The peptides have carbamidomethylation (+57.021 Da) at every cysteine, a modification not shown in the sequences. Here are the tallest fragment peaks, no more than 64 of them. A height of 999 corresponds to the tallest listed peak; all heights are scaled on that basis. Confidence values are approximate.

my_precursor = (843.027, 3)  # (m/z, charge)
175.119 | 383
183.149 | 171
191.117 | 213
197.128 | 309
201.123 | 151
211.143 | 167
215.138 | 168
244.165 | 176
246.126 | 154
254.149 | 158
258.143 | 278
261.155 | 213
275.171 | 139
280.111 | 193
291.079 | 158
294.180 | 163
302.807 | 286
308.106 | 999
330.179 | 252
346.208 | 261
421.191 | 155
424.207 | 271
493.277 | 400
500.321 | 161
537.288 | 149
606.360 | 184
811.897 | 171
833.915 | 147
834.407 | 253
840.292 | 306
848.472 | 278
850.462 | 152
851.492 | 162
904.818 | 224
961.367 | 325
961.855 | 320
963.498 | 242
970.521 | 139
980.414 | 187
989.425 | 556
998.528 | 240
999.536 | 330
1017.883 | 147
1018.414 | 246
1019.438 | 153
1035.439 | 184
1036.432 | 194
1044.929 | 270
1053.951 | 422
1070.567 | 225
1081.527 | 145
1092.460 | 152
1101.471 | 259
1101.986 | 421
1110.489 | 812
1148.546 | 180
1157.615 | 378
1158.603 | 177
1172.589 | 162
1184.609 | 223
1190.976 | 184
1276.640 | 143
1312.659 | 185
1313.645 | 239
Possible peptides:
- FCLEGMEESGSEGLDELIFAQK with a calcium ion in place of two protons (+37.947 Da); the site is not settled (confidence 0.40)
Assignments: b(2)+ (308.11); y(20)++ (1110.49); y(18)++ (989.43); y(19)++ (1053.95); y(20)-NH3++ (1101.99); y(4)+ (493.28); y(2)-NH3+ (258.14); y(19)-H2O++ (1044.93); y(3)+ (346.21); y(20)-H2O++ (1101.47); a(2)+ (280.11); y(18)-H2O++ (980.41); y(5)+ (606.36); y(15)++ (811.90); b(3)+ (421.19); y(2)+ (275.17)

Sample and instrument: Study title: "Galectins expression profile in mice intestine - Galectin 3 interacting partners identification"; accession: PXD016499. The biological material was derived from Mus musculus. Experimental condition: strain: C57BL/6; material: jejunum enterocytes. Enzyme: trypsin. Precursors were fragmented using HCD.